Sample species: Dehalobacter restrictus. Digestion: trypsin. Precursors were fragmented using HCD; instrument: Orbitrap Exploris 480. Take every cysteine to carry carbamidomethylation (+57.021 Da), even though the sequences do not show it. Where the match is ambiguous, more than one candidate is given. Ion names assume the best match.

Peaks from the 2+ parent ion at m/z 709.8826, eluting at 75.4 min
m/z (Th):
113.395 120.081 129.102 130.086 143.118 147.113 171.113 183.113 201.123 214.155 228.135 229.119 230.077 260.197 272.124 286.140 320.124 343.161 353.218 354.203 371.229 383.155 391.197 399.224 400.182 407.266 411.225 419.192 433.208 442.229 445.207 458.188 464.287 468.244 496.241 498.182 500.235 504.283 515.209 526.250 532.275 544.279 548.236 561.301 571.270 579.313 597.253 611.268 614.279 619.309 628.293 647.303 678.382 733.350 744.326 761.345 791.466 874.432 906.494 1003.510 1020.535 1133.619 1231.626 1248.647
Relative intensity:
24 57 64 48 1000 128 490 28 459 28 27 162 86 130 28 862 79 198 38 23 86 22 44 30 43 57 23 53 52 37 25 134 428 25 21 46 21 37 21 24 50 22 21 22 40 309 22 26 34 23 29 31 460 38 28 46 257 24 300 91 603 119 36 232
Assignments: {"immonium F": 120.08, "y1-H2O": 129.10, "y1-NH3": 130.09, "a2": 143.12, "y1": 147.11, "b2": 171.11, "ID-CO internal": 201.12, "IN internal": 228.14, "ID internal": 229.12, "ND internal": 230.08, "y2": 260.20, "VDG internal": 272.12, "b3": 286.14, "DGF internal": 320.12, "DIN internal": 343.16, "a4": 371.23, "b4": 399.22, "y3": 407.27, "VDGF internal": 419.19, "DGFI internal": 433.21, "NDIV internal": 442.23, "DIND internal": 458.19, "y4": 464.29, "b5-NH3": 496.24, "y5-H2O": 561.30, "y5": 579.31, "b6-NH3": 611.27, "b6": 628.29, "y6": 678.38, "y7": 791.47, "y8": 906.49, "y9-NH3": 1003.51, "y9": 1020.54, "y10": 1133.62, "y11-NH3": 1231.63, "y11": 1248.65}
Suggested sequence: GIDINDIVDGFIK, 99%
Mods: none | Elemental formula: C64H103N15O21 | Monoisotopic mass: 1417.7453 Da | Precursor mass error: +3.8 ppm | Matched intensity: 89% | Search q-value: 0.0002 | Source protein: Citrate synthase (GQ588_13430, A0A857DME7) | Residues: 83-95